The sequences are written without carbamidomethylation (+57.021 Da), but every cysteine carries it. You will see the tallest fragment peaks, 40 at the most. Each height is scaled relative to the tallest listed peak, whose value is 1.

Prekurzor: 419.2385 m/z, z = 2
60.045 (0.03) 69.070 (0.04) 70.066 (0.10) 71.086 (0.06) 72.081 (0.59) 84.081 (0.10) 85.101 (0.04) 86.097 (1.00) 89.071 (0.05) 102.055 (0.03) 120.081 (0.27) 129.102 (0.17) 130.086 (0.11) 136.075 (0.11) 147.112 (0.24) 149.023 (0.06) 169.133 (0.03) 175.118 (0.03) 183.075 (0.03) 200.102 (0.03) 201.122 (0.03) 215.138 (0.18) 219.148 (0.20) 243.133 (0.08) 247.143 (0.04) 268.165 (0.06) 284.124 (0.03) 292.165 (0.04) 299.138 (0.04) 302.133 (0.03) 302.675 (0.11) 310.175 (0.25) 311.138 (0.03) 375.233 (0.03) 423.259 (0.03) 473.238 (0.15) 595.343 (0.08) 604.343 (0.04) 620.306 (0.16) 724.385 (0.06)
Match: IEATIYK - 0.99
Modified residues: none
Monoisotopic mass: 836.4644 Da
Precursor mass error: -2.3 ppm
Bonds covered: 5 of 6
From protein: Vacuolar-sorting protein BRO1 (BRO1, P48582)
Location: 619-625
Taxon: Saccharomyces cerevisiae
Precursor neutral mass: 836.462 Da
Identified fragments: y1 at 147.112, y2 at 310.175, y3 at 423.259, y5 at 595.343, y6 at 724.385, b2 at 243.133, y1-H2O at 129.102, y1-NH3 at 130.086, y2-H2O at 292.165, a2 at 215.138, internal-EAT-H2O at 284.124, internal-EAT at 302.133, immonium K-NH3 at 84.081, immonium L/I at 86.097, immonium E at 102.055, immonium Y at 136.075

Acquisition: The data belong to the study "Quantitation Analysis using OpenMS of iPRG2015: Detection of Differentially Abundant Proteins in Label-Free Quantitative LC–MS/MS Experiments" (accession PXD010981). Sample organism: Saccharomyces cerevisiae. Benchmark study testing how statistical analysis affects the detection of differentially abundant proteins in label-free LC-MS/MS. Four samples with a constant yeast tryptic digest background were spiked with six proteins at different known amounts, and each sample was analysed in three acquisitions. This project holds the OpenMS analysis exported to mzTab. Sample details: strain: S288c (ATCC 204508); material: tryptic digest of whole cells with spiked-in protein digests; spike-in mixture: sample 1. Digestion was done with trypsin. Measured on Q Exactive (HCD).